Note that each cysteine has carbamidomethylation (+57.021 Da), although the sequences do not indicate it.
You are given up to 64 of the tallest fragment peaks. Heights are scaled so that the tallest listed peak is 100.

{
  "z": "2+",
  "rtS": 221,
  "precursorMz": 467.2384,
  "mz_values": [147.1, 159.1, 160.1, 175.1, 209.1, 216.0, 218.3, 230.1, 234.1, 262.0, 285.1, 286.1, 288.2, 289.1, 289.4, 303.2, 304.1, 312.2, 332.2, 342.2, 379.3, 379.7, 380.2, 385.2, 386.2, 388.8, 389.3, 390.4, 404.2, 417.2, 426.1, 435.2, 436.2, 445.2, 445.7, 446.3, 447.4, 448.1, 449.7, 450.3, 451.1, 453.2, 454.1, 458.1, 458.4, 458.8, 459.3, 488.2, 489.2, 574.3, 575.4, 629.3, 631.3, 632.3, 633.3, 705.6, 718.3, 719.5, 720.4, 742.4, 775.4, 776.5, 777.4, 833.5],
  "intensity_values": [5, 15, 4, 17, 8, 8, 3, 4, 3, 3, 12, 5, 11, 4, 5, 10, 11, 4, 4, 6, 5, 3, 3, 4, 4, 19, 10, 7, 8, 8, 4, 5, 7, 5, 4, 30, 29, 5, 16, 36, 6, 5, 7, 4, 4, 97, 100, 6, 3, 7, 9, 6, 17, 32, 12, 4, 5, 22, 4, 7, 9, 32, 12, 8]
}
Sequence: TGGSGQGTIR (prob. 99%)
Modifications: none
Explained intensity: 23%
Bond coverage: 8 of 9
Protein: Cytochrome c peroxidase, mitochondrial (AB1Y20_011687, A0AB34IJ87)
Protein positions: 90-99
Organism: Prymnesium parvum
Precursor neutral mass: 932.462 Da
Assigned peaks: [(159.1, "b2"), (175.1, "y1"), (216.0, "b3"), (285.1, "b4-H2O"), (288.2, "y2"), (303.2, "b4"), (342.2, "b5-H2O"), (389.3, "y3"), (446.3, "y4"), (488.2, "b6"), (574.3, "y5"), (629.3, "b8-NH3"), (631.3, "y6"), (718.3, "y7"), (742.4, "b9-NH3"), (775.4, "y8")]

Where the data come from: This one is from Prymnesium parvum. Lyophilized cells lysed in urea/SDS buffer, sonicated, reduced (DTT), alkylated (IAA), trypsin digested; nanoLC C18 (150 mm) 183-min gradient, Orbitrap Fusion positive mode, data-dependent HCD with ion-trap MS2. Experimental condition: strain: 12B1; material: lyophilized cell pellet; extract: tryptic peptides (urea/SDS lysate). Digest: trypsin. The spectra come from Orbitrap Fusion, and fragmentation was by CID. Fragment masses are of low resolution, good to about 0.5 m/z.